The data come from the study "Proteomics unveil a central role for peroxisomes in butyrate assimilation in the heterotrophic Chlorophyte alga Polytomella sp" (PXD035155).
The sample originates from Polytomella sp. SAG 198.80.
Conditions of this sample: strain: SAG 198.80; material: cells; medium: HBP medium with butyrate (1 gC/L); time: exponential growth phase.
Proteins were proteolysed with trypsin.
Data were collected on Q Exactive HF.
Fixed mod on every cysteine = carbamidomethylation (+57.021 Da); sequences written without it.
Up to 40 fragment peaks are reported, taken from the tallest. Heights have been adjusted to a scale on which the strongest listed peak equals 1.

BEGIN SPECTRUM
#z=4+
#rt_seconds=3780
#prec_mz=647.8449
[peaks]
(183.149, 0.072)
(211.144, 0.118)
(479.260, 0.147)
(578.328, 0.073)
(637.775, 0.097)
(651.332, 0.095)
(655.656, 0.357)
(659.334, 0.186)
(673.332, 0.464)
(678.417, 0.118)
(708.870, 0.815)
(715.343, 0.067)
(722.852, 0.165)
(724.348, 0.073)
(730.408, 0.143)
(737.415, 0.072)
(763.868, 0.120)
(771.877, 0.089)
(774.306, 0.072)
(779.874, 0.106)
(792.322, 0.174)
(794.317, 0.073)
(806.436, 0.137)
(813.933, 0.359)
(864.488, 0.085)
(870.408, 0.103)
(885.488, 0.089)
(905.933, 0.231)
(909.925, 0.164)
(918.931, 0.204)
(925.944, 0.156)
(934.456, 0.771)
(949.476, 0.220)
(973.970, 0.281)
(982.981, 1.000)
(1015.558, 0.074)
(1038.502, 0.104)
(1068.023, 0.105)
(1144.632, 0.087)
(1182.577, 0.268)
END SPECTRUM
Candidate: LVQIGIPGGGAVMNVPLQDLVFGQK + a calcium ion in place of two protons (+37.947 Da) (site open), about even
Assigned peaks: 479.260 = y4, 578.328 = y5, 763.868 = y13^2, 905.933 = y17^2, 925.944 = y18-NH3^2, 934.456 = y18^2, 973.970 = y19-H2O^2, 982.981 = y19^2, 1068.023 = y21^2, 1182.577 = y10